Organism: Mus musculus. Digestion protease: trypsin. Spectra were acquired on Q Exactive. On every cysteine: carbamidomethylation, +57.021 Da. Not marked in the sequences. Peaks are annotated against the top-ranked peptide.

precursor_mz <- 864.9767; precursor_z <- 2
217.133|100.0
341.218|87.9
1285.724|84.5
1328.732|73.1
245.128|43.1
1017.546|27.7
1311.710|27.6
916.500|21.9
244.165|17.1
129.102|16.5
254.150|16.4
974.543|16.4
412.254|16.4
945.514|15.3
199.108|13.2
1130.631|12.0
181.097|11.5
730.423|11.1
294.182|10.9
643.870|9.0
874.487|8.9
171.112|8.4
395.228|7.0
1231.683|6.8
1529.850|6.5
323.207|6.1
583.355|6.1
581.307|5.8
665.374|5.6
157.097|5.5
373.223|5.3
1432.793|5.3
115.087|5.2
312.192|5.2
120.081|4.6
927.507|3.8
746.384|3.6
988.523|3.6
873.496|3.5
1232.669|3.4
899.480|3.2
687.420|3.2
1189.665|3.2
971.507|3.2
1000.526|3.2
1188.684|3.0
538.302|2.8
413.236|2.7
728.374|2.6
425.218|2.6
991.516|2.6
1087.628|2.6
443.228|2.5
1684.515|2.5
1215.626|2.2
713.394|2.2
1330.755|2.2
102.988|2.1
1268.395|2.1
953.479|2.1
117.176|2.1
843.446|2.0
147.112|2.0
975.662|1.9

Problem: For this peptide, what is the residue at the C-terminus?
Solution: Lysine [K].

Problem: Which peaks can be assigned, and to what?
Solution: 147.112: y1 +K, 244.165: y2 +P, 341.218: y3 +P, 412.254: y4 +A, 583.355: y5 +K[+43.0058], 730.423: y6 +F, 916.500: y7 +W, 1017.546: y8 +T, 1130.631: y9 +L, 1231.683: y10 +T, 1328.732: y11 +P, 157.097: b2 +GV, 254.150: b3 +P, 323.207: y3-H2O, 395.228: y4-NH3, 713.394: y6-NH3, 899.480: y7-NH3, 1000.526: y8-NH3, 1311.710: y11-NH3, 581.307: b6-H2O, 129.102: a2, 171.112: int(PT-CO), 181.097: int(PT-H2O), 199.108: int(PT), 217.133: int(PF-CO), 245.128: int(PF), 294.182: int(PTL-H2O), 312.192: int(PTL), 413.236: int(PTLT), 443.228: int(PFPT), 746.384: int(PTLTWF), 120.081: imm F

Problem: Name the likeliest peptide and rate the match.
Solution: GVPFPTLTWFK[+43.0058]APPK
How sure: fairly high

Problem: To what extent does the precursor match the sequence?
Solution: theoretical_mz=864.9772; error=-0.6 ppm.

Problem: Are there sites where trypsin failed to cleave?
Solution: No, none.

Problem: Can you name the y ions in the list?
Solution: y1, y2, y3, y4, y5, y6, y7, y8, y9, y10 and y11.